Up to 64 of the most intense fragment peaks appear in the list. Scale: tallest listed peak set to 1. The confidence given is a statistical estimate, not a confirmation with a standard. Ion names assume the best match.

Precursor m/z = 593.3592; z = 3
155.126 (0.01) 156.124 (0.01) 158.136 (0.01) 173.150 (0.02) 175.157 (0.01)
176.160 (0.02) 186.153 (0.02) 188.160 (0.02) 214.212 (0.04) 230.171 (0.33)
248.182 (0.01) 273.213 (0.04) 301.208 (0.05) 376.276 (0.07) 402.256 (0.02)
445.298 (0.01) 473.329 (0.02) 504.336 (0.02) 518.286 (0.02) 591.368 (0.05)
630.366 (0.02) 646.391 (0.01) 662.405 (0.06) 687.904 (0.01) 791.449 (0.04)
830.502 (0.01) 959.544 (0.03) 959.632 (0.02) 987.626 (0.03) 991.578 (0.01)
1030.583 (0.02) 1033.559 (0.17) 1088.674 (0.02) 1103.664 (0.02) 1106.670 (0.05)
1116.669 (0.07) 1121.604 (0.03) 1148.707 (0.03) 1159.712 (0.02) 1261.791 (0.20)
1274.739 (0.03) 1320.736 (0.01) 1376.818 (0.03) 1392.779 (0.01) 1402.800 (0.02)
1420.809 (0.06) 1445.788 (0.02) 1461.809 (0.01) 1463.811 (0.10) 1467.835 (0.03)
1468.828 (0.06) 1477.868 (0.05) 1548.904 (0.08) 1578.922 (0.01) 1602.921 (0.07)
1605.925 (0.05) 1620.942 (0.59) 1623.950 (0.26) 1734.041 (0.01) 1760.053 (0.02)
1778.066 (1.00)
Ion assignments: tag ion = 230.171, a1 = 273.213, b1 = 301.208, y1 = 376.276, b2 = 402.256, y2 = 504.336, y3 = 591.368, b4 = 630.366, y4 = 662.405, y5 = 791.449, a5 = 959.632, b5 = 987.626, a6 = 1088.674, b6 = 1116.669, y6 = 1148.707, y7 = 1261.791, b8 = 1274.739, y8 = 1376.818, b9 = 1402.800, y9 = 1477.868, parent = 1778.066
Peptide call: [+229.1629]-ATDIK[+229.1629]EASQK[+229.1629]
How sure: near certain
Mods: a TMT 6/10/11-plex tag on the N-terminus, a TMT 6/10/11-plex tag on K5 and a TMT 6/10/11-plex tag on K10 | Theoretical neutral mass: 1777.0554 Da | Bonds covered: 9 of 9 | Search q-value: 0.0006 | Protein match: Structural maintenance of chromosomes protein 5 (SMC5, Q8IY18) | Protein's organism: Homo sapiens | Precursor neutral mass: 1777.056 Da

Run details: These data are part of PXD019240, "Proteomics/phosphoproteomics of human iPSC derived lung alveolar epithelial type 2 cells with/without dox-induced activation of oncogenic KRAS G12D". The analysed material came from Homo sapiens. Recorded for this sample: strain: iPSC line with NKX2-1 GFP and SFTPC tdTomato reporters; material: iPSC-derived alveolar epithelial type 2 cells; genotype: doxycycline-inducible KRAS G12D in AAVS1; extract: whole proteome; tmt mix: doxycycline vs vehicle. Cleaved with trypsin. Measurements were performed with Q Exactive HF-X as the instrument. Fragment peaks have been charge-reduced to 1+ wherever their charge could be determined.